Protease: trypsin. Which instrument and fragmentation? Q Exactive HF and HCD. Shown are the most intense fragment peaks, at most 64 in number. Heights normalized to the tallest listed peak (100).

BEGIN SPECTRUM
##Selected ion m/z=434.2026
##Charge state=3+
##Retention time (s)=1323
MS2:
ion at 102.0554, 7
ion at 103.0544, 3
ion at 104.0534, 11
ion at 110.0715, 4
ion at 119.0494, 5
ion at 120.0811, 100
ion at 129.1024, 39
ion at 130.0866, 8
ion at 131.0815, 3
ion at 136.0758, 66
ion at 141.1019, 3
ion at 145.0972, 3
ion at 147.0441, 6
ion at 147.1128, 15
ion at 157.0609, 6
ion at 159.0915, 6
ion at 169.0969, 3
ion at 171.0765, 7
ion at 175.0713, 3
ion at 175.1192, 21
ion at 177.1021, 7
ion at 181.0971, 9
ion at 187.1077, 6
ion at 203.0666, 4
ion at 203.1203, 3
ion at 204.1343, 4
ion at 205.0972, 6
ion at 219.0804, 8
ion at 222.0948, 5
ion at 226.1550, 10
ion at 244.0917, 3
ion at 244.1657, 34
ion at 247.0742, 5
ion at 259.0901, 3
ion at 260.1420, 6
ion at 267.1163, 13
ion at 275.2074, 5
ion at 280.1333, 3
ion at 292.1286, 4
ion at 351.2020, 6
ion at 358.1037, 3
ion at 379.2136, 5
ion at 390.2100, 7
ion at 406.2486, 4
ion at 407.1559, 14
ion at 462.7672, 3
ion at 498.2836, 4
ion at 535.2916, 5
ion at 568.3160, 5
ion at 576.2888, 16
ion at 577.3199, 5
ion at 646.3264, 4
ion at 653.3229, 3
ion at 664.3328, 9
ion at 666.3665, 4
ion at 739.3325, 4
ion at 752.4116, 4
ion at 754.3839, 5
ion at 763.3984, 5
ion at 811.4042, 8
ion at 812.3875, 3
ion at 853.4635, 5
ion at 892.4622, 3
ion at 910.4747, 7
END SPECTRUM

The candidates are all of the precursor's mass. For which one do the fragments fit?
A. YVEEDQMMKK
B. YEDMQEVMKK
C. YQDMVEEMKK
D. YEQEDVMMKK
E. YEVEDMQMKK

The answer is C. How many b and y ions match? 3 for A, 3 for B, 8 for C, 3 for D and 3 for E.

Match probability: 0.99
Assignments:
136.0758 imm(Y)
129.1024 y1-H2O
147.1128 y1
407.1559 b3
104.0534 imm(M)
664.3328 y5
130.0866 y1-NH3
102.0554 imm(E)
763.3984 y6
275.2074 y2
535.2916 y4
406.2486 y3
292.1286 b2
646.3264 y5-H2O